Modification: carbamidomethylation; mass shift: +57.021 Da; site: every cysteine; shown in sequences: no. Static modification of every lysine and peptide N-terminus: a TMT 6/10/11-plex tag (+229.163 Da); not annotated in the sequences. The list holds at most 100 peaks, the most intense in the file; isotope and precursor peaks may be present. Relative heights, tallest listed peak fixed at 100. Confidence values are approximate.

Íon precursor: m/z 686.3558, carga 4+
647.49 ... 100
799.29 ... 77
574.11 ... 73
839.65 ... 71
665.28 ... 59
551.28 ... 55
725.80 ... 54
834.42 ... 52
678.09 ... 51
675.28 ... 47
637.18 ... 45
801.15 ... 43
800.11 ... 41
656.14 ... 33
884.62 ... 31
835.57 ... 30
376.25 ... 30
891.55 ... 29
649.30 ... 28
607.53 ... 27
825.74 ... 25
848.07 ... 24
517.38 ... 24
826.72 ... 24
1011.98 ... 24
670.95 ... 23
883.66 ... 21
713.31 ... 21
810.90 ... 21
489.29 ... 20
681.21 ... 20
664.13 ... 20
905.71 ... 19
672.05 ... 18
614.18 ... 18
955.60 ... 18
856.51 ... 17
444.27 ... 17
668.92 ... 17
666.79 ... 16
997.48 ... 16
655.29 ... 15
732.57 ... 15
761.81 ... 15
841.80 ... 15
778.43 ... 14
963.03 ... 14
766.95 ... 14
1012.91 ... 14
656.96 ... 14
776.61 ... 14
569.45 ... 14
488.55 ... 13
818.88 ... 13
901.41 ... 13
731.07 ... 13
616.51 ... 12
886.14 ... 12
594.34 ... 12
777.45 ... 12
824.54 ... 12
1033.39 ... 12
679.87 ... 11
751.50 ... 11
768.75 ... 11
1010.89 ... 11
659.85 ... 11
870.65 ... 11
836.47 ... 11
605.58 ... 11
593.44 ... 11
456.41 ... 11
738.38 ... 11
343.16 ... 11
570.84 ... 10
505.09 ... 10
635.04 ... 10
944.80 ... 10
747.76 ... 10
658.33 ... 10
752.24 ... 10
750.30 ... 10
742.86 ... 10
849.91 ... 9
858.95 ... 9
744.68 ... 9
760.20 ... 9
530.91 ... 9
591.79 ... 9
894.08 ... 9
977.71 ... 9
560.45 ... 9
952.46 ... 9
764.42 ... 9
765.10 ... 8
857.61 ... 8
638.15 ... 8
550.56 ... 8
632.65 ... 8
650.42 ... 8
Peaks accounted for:
647.49  b10^2
725.80  y11^2
799.29  y12^2
834.42  y8
835.57  y8 isotope
1033.39  b8
Suggested sequence: EEQSSDAGLFKEEGGLDFLGR, good
Modified residues: only the fixed ones
Formula: C114[13C]8H190N28[15N]2O41
Theoretical neutral mass: 2741.3914 Da
Matched intensity: 16%
Bond coverage: 4 of 20
Source protein: RNA-binding protein 6 (RBM6, P78332)
Precursor neutral mass: 2741.394 Da

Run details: Sample species: Homo sapiens. Recorded for this sample: fraction: 18. Enzymatic digestion was performed using trypsin. Acquired on Orbitrap Fusion Lumos with CID. Fragments were measured at unit resolution, so match them within 0.5 m/z.